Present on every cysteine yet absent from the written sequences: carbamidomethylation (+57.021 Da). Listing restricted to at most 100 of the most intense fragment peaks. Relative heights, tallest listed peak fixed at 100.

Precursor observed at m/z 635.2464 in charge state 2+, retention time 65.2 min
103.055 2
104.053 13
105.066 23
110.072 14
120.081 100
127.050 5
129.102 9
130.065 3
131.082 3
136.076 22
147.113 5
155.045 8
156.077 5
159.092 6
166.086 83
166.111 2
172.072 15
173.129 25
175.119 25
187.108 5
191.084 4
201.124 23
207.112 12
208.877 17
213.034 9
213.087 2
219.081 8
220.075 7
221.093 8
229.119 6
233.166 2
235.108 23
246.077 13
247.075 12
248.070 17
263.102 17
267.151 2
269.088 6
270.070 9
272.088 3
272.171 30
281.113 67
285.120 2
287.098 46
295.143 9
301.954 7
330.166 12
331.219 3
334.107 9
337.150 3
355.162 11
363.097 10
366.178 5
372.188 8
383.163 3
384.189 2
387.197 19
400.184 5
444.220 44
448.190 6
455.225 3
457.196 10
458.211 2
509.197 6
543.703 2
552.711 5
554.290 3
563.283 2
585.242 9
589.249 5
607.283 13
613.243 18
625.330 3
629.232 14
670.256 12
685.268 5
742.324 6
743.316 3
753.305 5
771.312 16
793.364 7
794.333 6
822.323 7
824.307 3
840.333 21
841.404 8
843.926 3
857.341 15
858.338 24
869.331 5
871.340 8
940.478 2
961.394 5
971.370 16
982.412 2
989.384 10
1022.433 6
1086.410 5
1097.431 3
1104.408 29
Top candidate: SCDLHGTSMDF
Estimated confidence: very strong, 99%
Mods: only the fixed ones
Intensity explained: 48%
Backbone bonds with an ion: 8 of 10
Residues the ladder does not order: S1-C2, L4-H5
Peak labels: imm(M) 104.053, imm(H) 110.072, imm(F) 120.081, y1 166.086, int. SM-CO 191.084, int. DL-CO 201.124, int. SM 219.081, a2 220.075, int. DL 229.119, int. MD 247.075, b2 248.070, y2-H2O 263.102, y2 281.113, int. SMD 334.107, b3 363.097, int. DLH 366.178, b10-H2O²⁺ 543.703, b10²⁺ 552.711, a5 585.242, b5 613.243, b6 670.256, a7 743.316, b7-H2O 753.305, b7 771.312, b8-H2O 840.333, b8 858.338, b9-H2O 971.370, b9 989.384, y9 1022.433, b10-H2O 1086.410, b10 1104.408

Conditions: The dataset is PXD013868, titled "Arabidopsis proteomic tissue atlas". Source species: Arabidopsis thaliana. The sample: strain: Columbia-0; genotype: wild type. enzyme=trypsin. Spectra were recorded on Q Exactive HF using HCD fragmentation.